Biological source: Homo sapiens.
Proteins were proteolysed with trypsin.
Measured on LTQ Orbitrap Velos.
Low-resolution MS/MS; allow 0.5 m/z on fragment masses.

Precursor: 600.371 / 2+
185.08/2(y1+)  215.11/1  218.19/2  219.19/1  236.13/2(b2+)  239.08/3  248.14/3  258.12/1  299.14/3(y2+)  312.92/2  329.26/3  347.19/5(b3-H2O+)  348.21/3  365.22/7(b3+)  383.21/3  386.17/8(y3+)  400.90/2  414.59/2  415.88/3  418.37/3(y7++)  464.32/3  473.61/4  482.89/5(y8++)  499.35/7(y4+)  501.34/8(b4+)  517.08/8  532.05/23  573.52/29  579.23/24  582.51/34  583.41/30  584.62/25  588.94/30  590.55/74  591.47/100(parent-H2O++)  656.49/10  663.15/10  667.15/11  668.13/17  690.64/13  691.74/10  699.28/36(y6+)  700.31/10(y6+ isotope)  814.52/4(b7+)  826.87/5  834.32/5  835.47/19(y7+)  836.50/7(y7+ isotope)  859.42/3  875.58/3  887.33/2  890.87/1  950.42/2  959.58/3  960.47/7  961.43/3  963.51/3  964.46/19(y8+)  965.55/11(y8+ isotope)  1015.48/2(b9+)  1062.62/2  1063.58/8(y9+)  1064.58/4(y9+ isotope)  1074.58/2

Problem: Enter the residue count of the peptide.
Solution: The peptide is 10 residues long.

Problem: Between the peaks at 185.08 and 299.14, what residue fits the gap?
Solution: A difference of 114.06 is observed; it matches asparagine (N), residue mass 114.04.

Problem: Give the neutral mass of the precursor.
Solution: Evaluating 2 × (m/z − 1.00728) gives 1198.727 Da.

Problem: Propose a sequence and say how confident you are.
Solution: {"K(+8.01)VEK(+8.01)VTISNR(+10.01)": "almost certain, 99%"}